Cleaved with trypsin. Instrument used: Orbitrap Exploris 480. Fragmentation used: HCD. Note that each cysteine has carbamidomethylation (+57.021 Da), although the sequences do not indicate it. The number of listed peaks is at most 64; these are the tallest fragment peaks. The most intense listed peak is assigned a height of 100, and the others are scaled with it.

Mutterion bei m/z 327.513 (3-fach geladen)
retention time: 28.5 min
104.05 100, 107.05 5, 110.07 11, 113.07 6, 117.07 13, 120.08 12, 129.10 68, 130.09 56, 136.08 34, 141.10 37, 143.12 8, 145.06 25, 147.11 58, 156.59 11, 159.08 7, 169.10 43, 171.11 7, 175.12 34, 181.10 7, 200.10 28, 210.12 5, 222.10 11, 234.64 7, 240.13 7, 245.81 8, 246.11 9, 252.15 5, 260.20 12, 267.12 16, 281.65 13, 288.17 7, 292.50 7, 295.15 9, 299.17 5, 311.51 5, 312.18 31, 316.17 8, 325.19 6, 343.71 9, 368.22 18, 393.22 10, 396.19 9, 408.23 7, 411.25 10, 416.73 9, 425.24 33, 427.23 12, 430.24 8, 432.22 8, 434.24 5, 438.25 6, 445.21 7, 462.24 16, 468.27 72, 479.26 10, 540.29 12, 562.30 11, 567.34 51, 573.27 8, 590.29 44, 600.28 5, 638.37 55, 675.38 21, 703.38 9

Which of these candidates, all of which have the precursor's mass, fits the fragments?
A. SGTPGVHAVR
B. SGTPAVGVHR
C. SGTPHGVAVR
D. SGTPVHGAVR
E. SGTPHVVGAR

B fits best.

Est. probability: 99%
Peak assignments: 110.07 -> immonium H, 117.07 -> a2+, 145.06 -> b2+, 156.59 -> y2++, 175.12 -> y1+, 234.64 -> y4++, 245.81 -> y7+++, 246.11 -> b3+, 295.15 -> y2-NH3+, 312.18 -> y2+, 325.19 -> int. PAVG, 368.22 -> y7++, 396.19 -> b5-H2O+, 411.25 -> y3+, 438.25 -> y9-H2O++, 468.27 -> y4+, 567.34 -> y5+, 638.37 -> y6+